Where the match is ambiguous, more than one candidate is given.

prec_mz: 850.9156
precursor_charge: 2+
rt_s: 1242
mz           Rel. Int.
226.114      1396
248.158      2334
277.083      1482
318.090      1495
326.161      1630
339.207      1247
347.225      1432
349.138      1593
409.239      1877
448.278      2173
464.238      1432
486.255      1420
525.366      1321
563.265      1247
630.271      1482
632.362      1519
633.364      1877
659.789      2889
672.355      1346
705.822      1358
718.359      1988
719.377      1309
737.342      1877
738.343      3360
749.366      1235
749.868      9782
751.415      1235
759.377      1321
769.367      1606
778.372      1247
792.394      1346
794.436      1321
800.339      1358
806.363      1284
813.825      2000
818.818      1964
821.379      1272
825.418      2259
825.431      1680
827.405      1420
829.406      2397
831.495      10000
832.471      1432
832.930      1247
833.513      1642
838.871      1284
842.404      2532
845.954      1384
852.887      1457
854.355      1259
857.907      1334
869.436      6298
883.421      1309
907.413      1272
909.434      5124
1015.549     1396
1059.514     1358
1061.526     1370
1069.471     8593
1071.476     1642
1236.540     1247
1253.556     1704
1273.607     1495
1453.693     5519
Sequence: [-18.0106]-ELLANRDDC[+57.0215]PSTVTK 55%
Ion assignments: 248.158 y2+ | 347.225 y3+ | 409.239 b4+ | 448.278 y4+ | 486.255 internal-PSTVT | 632.362 y6+ | 792.394 y7+ | 842.404 p-NH3++ | 907.413 y8+ | 909.434 b8+ | 1069.471 b9+ | 1236.540 b11-NH3+ | 1253.556 b11+ | 1453.693 b13+

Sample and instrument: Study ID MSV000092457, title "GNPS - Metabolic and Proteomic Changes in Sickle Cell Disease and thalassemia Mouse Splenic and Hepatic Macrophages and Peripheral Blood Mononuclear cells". The sample was obtained from Mus musculus. The sample: material: spleen macrophages; health: beta-thalassemia; genotype: Hbbth3/+ (heterozygous beta1/beta2 globin deletion). The digesting enzyme was trypsin. Instrument used: timsTOF Pro 2.